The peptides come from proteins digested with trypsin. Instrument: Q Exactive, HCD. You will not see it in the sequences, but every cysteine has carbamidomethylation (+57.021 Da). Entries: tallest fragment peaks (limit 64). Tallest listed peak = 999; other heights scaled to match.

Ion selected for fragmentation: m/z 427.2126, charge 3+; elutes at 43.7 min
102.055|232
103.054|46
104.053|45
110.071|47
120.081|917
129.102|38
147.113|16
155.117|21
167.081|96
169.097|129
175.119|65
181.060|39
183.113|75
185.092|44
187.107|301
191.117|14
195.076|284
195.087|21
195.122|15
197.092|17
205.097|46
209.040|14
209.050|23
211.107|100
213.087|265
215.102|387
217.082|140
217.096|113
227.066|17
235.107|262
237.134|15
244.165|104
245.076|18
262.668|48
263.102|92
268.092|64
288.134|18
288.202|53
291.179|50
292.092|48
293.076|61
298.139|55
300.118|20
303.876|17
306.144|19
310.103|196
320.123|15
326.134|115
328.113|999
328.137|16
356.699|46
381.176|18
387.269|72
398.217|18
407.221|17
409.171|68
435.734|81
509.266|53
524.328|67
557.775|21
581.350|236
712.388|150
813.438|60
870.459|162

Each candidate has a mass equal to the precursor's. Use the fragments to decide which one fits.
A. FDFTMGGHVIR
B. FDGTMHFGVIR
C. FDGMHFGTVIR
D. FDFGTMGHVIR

Which one? D, FDFGTMGHVIR.

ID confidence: firm, 99%
Identified fragments: 175.119 (y1+), 288.202 (y2+), 387.269 (y3+), 524.328 (y4+), 262.668 (y4++), 581.350 (y5+), 291.179 (y5++), 712.388 (y6+), 356.699 (y6++), 813.438 (y7+), 407.221 (y7++), 870.459 (y8+), 435.734 (y8++), 509.266 (y9++), 263.102 (b2+), 398.217 (y7-H2O++), 557.775 (y10-H2O++), 235.107 (a2+), 288.134 (internal FGT-H2O), 306.144 (internal FGT), 320.123 (internal DFG), 104.053 (imm(M)), 110.071 (imm(H)), 120.081 (imm(F))